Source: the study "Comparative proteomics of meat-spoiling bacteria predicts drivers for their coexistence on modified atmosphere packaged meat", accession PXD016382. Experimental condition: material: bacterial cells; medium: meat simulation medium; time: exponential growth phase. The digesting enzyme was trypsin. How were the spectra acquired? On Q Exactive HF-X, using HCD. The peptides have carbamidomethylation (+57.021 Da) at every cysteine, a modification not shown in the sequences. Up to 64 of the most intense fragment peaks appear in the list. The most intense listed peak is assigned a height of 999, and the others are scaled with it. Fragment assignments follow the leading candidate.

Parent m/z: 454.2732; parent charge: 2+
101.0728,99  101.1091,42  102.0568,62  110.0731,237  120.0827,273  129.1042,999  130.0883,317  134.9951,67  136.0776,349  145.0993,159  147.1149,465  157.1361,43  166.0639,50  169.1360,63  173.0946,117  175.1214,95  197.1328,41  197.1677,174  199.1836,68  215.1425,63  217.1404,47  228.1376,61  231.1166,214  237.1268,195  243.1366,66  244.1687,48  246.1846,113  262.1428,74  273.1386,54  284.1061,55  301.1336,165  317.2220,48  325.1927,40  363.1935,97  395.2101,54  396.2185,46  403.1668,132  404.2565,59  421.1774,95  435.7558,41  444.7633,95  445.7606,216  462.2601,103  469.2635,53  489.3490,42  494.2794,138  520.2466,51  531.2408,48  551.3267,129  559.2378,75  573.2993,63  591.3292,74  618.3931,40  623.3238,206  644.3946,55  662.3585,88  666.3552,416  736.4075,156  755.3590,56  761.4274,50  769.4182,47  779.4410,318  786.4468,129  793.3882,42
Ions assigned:
y1 +K 147.11
y2 +V 246.18
y3 +A 317.22
y4 +S 404.26
y5 +F 551.33
y6 +D 666.36
y7 +I 779.44
b6 662.36
b7 +V 761.43
y1-H2O 129.10
y1-NH3 130.09
a1 101.11
parent-NH3++ 445.76
int DFSA 421.18
imm F 120.08
Peptide matches:
1. KIDFSAVK, firm
Modified residues: none
Molecular formula: C42H70N10O12
Precursor mass error: +15.8 ppm
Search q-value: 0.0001
Taxon: Brochothrix thermosphacta
Order not shown by the fragments: none
Probably co-isolated: TAIEVGYR/2 at m/z 454.75, with b2 173.09, y1 175.12, y3 395.21, y4 494.28, y5 623.32, y6 736.41